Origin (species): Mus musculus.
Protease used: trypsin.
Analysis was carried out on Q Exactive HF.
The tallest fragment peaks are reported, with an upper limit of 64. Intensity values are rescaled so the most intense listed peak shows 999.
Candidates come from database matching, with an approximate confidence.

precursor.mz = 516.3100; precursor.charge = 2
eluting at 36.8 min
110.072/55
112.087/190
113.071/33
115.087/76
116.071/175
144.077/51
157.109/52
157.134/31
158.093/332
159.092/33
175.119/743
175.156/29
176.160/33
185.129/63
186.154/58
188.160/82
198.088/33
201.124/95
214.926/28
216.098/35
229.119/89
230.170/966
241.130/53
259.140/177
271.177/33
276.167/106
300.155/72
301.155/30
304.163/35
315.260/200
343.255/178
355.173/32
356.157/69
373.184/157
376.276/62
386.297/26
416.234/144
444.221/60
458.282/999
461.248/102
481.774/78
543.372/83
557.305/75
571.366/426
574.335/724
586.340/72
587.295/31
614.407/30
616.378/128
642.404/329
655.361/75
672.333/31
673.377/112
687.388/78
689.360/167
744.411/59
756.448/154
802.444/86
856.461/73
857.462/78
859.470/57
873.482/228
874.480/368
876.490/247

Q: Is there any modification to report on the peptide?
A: Yes - a TMT 6/10/11-plex tag on the N-terminus.

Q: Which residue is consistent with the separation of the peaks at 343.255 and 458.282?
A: Between the peaks lies a gap of 115.027, matching aspartate (D), for which the residue mass is 115.027.

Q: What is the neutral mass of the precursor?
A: 1030.605 Da, found by subtracting 1.00728 from the m/z and multiplying the difference by 2.

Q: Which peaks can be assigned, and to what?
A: {"112.087": "imm(R-NH3)", "157.109": "y1-H2O", "157.134": "internal IA-CO", "158.093": "y1-NH3", "175.119": "y1", "185.129": "internal IA", "198.088": "internal NT-H2O", "201.124": "internal DI-CO", "216.098": "internal NT", "229.119": "internal DI", "230.170": "whole tag", "259.140": "y2-NH3", "276.167": "y2", "300.155": "internal DIA", "315.260": "a1", "343.255": "b1", "373.184": "y3-NH3", "444.221": "y4-NH3", "458.282": "b2", "461.248": "y4", "543.372": "a3", "557.305": "y5-NH3", "571.366": "b3", "574.335": "y5", "614.407": "a4", "642.404": "b4", "672.333": "y6-NH3", "689.360": "y6", "756.448": "b5"}

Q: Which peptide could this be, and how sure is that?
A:
1. (+229.16)-IDIANTR: 99%

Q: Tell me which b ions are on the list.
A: b1, b2, b3, b4 and b5.